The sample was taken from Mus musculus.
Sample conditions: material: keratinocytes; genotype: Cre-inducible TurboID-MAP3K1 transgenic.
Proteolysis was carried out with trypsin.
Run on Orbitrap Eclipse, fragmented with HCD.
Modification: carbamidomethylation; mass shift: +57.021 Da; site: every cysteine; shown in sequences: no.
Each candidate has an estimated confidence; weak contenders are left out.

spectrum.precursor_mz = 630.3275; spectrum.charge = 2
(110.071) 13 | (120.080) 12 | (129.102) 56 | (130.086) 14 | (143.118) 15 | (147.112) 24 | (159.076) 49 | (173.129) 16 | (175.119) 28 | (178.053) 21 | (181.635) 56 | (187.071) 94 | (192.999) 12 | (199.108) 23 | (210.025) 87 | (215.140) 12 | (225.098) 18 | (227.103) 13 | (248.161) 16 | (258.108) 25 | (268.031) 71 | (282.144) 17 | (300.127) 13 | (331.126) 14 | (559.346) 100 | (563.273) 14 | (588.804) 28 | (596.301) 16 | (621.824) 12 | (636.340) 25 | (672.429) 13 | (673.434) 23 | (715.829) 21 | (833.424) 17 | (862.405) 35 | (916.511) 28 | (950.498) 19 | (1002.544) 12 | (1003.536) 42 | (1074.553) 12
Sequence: DAASNEIPTLTK
Est. probability: 0.99
Competing matches: nothing close
Formula: C53H90N14O21
Theoretical neutral mass: 1258.6405 Da
Bonds covered: 6 of 11
Source protein: Reticulon-4 (Rtn4, Q99P72)
Precursor neutral mass: 1258.640 Da
Residues whose order the peaks leave open: D1-A2, S4-E6, P8-L10
Marked peaks: 147.112 -> y1; 248.161 -> y2; 559.346 -> y5; 672.429 -> y6; 1002.544 -> y9; 187.071 -> b2; 258.108 -> b3; 129.102 -> y1-H2O; 130.086 -> y1-NH3; 159.076 -> a2; 331.126 -> SNE internal